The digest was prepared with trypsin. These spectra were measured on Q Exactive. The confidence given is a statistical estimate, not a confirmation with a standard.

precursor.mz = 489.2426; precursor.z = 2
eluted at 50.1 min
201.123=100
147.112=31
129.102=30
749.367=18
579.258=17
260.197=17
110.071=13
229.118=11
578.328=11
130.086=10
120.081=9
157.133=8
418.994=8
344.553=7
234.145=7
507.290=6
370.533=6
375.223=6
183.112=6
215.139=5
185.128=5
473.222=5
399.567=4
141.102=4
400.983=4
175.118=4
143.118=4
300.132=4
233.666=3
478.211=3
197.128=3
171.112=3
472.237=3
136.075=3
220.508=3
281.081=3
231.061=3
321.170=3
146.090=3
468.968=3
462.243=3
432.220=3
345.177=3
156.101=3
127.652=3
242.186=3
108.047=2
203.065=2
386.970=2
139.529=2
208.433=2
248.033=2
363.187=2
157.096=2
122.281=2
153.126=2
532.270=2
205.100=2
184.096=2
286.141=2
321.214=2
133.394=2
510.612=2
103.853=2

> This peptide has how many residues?
9 amino acid residues.

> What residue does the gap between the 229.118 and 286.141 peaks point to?
A difference of 57.023 is observed; it matches glycine (G), residue mass 57.021.

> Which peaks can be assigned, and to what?
201.123: a2 | 147.112: y1 | 129.102: y1-18 | 749.367: y7 | 579.258: y5 | 229.118: b2 | 130.086: y1-17 | 234.145: y2 | 215.139: int(LT) | 143.118: int(LG-28) | 478.211: y4 | 197.128: int(LT-18) | 171.112: int(LG) | 345.177: y3-18 | 363.187: y3 | 286.141: b3

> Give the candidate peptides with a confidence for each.
1) DLGLTDESK (confidence 99%)

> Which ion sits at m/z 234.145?
Peak at m/z 234.145, assigned y2: the last 2 residues (SK), charge 1+.